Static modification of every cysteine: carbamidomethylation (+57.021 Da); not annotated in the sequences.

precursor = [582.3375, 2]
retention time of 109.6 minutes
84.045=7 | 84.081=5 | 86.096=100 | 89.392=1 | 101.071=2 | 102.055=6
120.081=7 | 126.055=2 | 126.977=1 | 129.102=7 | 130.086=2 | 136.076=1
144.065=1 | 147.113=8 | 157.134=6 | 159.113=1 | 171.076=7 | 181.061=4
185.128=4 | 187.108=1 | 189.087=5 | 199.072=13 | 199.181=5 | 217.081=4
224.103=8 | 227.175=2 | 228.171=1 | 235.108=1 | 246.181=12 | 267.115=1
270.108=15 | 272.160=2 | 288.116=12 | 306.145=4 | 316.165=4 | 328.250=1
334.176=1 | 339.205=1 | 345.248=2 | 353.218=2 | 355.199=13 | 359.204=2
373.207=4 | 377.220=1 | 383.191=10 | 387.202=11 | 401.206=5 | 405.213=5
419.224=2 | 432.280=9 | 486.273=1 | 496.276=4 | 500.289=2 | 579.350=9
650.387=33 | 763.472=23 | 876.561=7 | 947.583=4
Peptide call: ESAIIAFSVVK
Match probability: 0.50
Could also be: ESALIAFSVVK [0.50]
Observed mass: 1162.660 Da
Fragment assignments, taking the likeliest candidate:
  147.113 y1
  246.181 y2
  345.248 y3
  432.280 y4
  579.350 y5
  650.387 y6
  763.472 y7
  876.561 y8
  947.583 y9
  217.081 b2
  288.116 b3
  401.206 b4
  129.102 y1-H2O
  130.086 y1-NH3
  228.171 y2-H2O
  199.072 b2-H2O
  270.108 b3-H2O
  383.191 b4-H2O
  496.276 b5-H2O
  102.055 a1
  189.087 a2
  373.207 a4
  157.134 int(AI-CO)
  159.113 int(SV-CO)
  185.128 int(AI)
  187.108 int(SV)
  199.181 int(II-CO)
  227.175 int(II)
  235.108 int(FS)
  272.160 int(SAI)
  306.145 int(AFS)
  316.165 int(FSV-H2O)
  334.176 int(FSV)
  405.213 int(AFSV)
  84.045 immonium E-H2O
  84.081 immonium K-NH3
  86.096 immonium L/I
  120.081 immonium F

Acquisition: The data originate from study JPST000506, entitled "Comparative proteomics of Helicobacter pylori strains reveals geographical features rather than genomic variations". Sample conditions: organism: Helicobacter pylori. Protein cleavage by trypsin.